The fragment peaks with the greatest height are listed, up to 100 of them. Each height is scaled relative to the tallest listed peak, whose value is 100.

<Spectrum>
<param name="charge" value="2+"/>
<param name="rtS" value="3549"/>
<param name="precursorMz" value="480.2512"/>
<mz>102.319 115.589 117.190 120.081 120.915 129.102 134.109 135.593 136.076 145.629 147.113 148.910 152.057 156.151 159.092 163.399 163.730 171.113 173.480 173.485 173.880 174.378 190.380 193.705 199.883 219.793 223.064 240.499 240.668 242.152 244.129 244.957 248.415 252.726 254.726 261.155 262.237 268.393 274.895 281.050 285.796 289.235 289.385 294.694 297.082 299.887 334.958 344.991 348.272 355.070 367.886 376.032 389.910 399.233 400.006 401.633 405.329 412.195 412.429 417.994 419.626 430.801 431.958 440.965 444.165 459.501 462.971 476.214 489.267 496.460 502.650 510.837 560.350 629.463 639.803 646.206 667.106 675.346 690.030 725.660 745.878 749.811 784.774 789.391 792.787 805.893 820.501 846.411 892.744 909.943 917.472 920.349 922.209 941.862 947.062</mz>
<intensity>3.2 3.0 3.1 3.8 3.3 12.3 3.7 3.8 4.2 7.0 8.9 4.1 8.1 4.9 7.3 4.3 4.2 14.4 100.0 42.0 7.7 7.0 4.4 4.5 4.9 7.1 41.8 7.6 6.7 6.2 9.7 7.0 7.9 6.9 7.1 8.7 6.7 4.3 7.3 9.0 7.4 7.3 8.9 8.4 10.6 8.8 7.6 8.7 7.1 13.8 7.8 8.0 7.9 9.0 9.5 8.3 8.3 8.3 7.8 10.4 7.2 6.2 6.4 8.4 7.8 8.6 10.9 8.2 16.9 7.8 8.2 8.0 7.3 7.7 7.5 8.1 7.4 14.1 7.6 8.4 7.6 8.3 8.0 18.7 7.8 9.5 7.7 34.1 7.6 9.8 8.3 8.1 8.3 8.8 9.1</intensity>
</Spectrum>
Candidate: LGNWDINK (highly likely, 90%)
Modified residues: none; Calculated mass: 958.4872 Da; Error: +0.6 ppm; Protein match: CBM20 domain-containing protein (CHLRE_09g415600v5, A0A2K3DFZ3); Protein's organism: Chlamydomonas reinhardtii; Observed mass: 958.488 Da
Peak annotations:
y1 +K: 147.11
y2 +N: 261.16
y4 +DI: 489.27
y5 +W: 675.35
y6 +N: 789.39
y7 +G: 846.41
b2 +LG: 171.11
y1-H2O: 129.10
y2-NH3: 244.13
imm(W): 159.09

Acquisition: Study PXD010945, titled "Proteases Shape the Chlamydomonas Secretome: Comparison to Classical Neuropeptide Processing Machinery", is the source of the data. Taxon: Chlamydomonas reinhardtii. Conditions of this sample: material: soluble secretome of mating gametes; extract: SDS-PAGE gel slice, tryptic digest. The digestion used trypsin. The spectra come from Orbitrap Fusion, and fragmentation was by HCD.